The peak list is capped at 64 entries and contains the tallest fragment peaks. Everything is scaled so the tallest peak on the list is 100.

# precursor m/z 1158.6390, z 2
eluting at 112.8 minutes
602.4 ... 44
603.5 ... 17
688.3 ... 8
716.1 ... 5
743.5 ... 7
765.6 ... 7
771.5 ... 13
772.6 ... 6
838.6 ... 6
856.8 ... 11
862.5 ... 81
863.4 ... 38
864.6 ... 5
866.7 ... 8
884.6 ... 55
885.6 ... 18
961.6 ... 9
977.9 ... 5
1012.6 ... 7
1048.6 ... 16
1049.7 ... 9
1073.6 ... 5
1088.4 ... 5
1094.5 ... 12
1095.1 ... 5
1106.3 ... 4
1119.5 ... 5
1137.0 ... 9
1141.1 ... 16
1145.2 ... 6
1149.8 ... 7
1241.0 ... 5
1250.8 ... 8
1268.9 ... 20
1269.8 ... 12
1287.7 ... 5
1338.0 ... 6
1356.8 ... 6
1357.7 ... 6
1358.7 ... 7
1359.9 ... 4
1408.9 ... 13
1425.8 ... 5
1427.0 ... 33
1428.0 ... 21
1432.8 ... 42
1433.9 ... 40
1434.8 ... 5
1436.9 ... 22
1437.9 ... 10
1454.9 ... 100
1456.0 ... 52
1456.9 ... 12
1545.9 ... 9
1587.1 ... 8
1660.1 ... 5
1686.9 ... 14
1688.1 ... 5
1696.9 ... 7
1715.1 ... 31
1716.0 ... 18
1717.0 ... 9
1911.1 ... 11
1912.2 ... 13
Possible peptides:
- ETGRLTLLPSTVSVPYPVC[Carbamidomethyl]VK [high, 90%]
Chemical formula: C104H174N26O31S
Share of listed intensity explained: 73%
Bond coverage: 9 of 20
From protein: 6-phosphogluconolactonase (pgl, O34499)
Species: Bacillus subtilis
Observed mass: 2315.263 Da
Stretches of unproven order: T2-L7, P9-V12, P17-V18, C19-K21
Annotation: {"602.4": "y5", "603.5": "y5 M+1", "743.5": "a7", "765.6": "y6", "771.5": "b7", "772.6": "b7 M+1", "862.5": "y7", "863.4": "y7 M+1", "866.7": "b8-H2O", "884.6": "b8", "885.6": "b8 M+1", "961.6": "y8", "1048.6": "y9", "1049.7": "y9 M+1", "1094.5": "y20^2+", "1149.8": "p-H2O^2+", "1250.8": "b12-H2O", "1268.9": "b12", "1269.8": "b12 M+1", "1432.8": "y13", "1433.9": "y13 M+1", "1436.9": "b14-H2O", "1437.9": "b14-H2O M+1", "1454.9": "b14", "1456.0": "b14 M+1", "1545.9": "y14", "1696.9": "b16-H2O", "1715.1": "b16", "1716.0": "b16 M+1", "1911.1": "b18", "1912.2": "b18 M+1"}

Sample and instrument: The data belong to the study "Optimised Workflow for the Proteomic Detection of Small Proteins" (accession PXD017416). The biological material was derived from Bacillus subtilis subsp. subtilis str. 168. The sample: strain: 168 trp+; material: cells; extract: Lys-C digest; method: LTQ Orbitrap Elite, CID. Precursors were fragmented using CID. Fragment tolerance: 0.5 m/z.